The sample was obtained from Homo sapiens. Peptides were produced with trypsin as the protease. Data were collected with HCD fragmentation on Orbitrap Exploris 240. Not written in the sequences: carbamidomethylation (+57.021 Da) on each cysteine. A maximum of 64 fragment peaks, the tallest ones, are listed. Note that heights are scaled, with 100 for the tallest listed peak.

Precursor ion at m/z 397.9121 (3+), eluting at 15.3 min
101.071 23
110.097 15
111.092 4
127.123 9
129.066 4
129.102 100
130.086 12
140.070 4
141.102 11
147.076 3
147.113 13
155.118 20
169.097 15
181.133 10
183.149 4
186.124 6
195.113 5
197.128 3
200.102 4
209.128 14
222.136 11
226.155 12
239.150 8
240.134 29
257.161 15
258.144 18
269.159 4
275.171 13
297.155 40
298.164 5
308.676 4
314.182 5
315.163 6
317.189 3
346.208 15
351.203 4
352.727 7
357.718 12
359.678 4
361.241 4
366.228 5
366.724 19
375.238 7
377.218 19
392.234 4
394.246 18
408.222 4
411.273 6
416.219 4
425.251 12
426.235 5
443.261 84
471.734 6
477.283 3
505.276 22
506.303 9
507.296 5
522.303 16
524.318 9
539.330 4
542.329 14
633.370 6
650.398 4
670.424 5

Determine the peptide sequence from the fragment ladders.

Precursor neutral mass is 1190.714 Da (m/z 397.9121, charge state 3+).

y ions in order from the C-terminus, measured from water plus a proton (19.018):
y1 147.113: +128.095 = K
y2 275.171: +128.058 = Q
y3 346.208: +71.037 = A
y4 443.261: +97.053 = P
y5 542.329: +99.068 = V
y6 670.424: +128.095 = K
From the last y ion up to MH+: 521.30 = residues not identified by this step

b series, N-terminal end first, starting from the mass of a proton (1.007):
b1 155.118: +154.111 = K with the terminal +26.02
b2 226.155: +71.037 = A
b4 394.246: +168.091 = perhaps A + P (order unknown)
b5 522.303: +128.057 = Q
b6 650.398: +128.095 = K

Together the steps give [Delta:H(2)C(2)]-KA<gap 168.091>QKVPAQK, with each open stretch written as its mass.

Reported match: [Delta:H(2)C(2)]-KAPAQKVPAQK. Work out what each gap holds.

PA weighs 168.090, for the gap of 168.091.
Whole peptide: calculated 1190.714 Da, measured 1190.714.

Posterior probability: 0.90
Peak annotations: 101.071 [immonium Q], 127.123 [a1], 129.102 [y1-H2O], 130.086 [y1-NH3], 141.102 [internal AP-CO], 147.113 [y1], 155.118 [b1], 169.097 [internal AP], 197.128 [internal VP], 200.102 [internal AQ], 209.128 [b2-NH3], 222.136 [y4++], 226.155 [b2], 240.134 [internal APA], 257.161 [y2-H2O], 258.144 [y2-NH3], 275.171 [y2], 297.155 [internal PAQ], 317.189 [b6-NH3++], 346.208 [y3], 366.228 [b7-H2O++], 366.724 [b7-NH3++], 375.238 [b7++], 377.218 [b4-NH3], 392.234 [prec-NH3+++], 394.246 [b4], 425.251 [y4-H2O], 426.235 [y4-NH3], 443.261 [y4], 505.276 [b5-NH3], 522.303 [b5], 524.318 [internal PAQKV], 542.329 [y5], 633.370 [b6-NH3], 650.398 [b6], 670.424 [y6]